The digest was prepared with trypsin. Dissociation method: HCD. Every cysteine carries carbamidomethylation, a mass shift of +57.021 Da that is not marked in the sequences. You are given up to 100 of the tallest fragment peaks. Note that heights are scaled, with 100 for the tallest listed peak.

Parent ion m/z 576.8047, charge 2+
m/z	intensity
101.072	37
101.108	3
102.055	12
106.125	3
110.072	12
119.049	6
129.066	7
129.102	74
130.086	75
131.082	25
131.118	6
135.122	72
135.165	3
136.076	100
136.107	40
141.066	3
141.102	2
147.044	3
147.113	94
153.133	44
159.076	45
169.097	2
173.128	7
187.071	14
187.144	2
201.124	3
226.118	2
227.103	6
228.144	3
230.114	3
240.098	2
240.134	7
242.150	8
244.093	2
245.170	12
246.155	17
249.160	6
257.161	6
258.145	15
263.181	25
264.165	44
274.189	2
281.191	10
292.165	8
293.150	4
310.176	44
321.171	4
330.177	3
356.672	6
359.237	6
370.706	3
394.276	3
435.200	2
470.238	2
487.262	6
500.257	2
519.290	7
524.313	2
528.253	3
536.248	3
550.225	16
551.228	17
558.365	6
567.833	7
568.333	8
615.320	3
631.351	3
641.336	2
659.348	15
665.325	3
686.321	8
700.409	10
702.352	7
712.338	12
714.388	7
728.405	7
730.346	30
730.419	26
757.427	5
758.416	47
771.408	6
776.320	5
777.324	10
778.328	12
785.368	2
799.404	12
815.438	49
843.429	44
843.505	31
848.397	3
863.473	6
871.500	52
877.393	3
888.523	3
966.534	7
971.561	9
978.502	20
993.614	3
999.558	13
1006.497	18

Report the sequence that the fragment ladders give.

Precursor m/z 576.8047 at 2+ works out to 1151.595 Da neutral mass.

Series: y; read from: C-terminus; start: water plus a proton (19.018):
y1 147.113: +128.095 = K
y2 310.176: +163.063 = Y
y4 524.313: +214.137 = a gap consistent with L/I + T
y ion 966.534: +442.221 = an unresolved gap
From the last y ion up to MH+: 186.07 = a gap consistent with W, or A + D, or E + G

Here is the b series, read from the N-terminus and starting from a proton (1.007):
b ion 187.071: +186.064 = a gap consistent with W, or A + D, or E + G
b ion 244.093: +57.022 = G
b ion 528.253: +284.160 = a gap consistent with Q + R
b ion 730.346: +202.093 = a gap consistent with A + M, or T + T
b ion 843.429: +113.083 = L/I
b ion 1006.497: +163.068 = Y
Between the last b ion and the whole peptide (MH+ - H2O): 128.09 = K

From b 528.253, y 524.313 and the neutral mass: 101.04 = T
From b 730.346, y 524.313 and the neutral mass: 101.05 = T

What the steps support is <186.064>G<284.160>TTLYK; they leave the rest open. Any L could be I.

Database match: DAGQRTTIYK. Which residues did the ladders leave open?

Gap 186.064 -> DA (186.064)
Gap 284.160 -> QR (284.160)
Total: 1151.593 Da calculated, 1151.595 Da from the precursor.

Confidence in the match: 99%
Peak assignments: 101.072: Q immonium | 101.108: K immonium | 129.102: y1-H2O | 130.086: y1-NH3 | 136.076: Y immonium | 147.113: y1 | 159.076: a2 | 187.071: b2 | 244.093: b3 | 292.165: y2-H2O | 293.150: y2-NH3 | 310.176: y2 | 356.672: b7-H2O^2+ | 487.262: int. QRTT | 500.257: a5 | 519.290: y9^2+ | 524.313: y4 | 528.253: b5 | 702.352: a7 | 712.338: b7-H2O | 730.346: b7 | 815.438: a8 | 843.429: b8 | 966.534: y8 | 978.502: a9 | 1006.497: b9